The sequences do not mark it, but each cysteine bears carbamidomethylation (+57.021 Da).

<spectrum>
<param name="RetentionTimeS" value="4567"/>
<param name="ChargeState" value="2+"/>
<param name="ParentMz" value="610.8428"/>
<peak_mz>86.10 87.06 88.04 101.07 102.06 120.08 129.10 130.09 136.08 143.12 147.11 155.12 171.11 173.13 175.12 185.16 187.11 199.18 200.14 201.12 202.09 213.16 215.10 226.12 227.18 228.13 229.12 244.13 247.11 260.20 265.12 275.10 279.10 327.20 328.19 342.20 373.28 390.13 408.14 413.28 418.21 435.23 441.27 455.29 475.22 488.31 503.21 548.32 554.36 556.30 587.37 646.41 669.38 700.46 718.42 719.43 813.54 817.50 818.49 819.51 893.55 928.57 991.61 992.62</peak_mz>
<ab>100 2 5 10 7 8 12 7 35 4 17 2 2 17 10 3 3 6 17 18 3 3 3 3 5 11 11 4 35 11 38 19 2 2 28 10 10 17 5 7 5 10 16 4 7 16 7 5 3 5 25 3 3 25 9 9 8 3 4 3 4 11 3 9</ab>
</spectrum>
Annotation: y1+ = 147.11 | y2+ = 260.20 | y3+ = 373.28 | y4+ = 488.31 | y5+ = 587.37 | y6+ = 700.46 | y7+ = 813.54 | y8+ = 928.57 | b3+ = 408.14 | y1-H2O+ = 129.10 | y1-NH3+ = 130.09 | b2-H2O+ = 275.10 | b3-H2O+ = 390.13 | b4-H2O+ = 503.21 | a1+ = 102.06 | a2+ = 265.12 | int. LV-CO = 185.16 | int. VD-CO = 187.11 | int. LL-CO = 199.18 | int. DL-CO = 201.12 | int. LV = 213.16 | int. VD = 215.10 | int. LL = 227.18 | int. DL = 229.12 | int. YD = 279.10 | int. LVD = 328.19 | int. DLL = 342.20 | int. DLLV = 441.27 | Imm-L/I = 86.10 | Imm-D = 88.04 | Imm-Y = 136.08
Putative peptide: EYDLLVDLIK, almost certain
Mods: none
Chemical formula: C57H93N11O18
Calculated monoisotopic mass: 1219.6700 Da
Precursor error: +0.9 ppm
Share of listed intensity explained: 68%
Bonds covered: 8 of 9
Protein match: NAD-dependent epimerase/dehydratase domain-containing protein (PTTT1_LOCUS6303, A0A8J9S0J9)
Residues: 24-33
Taxon: Phaeodactylum tricornutum
Precursor neutral mass: 1219.671 Da
Order taken from the database: E1-Y2

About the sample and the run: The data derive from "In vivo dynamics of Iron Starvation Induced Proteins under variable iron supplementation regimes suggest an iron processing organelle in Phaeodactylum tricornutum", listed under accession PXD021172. Material from Phaeodactylum tricornutum was analysed. Sample details: material: cells. Protease: trypsin. The peptides were measured on Q Exactive Plus.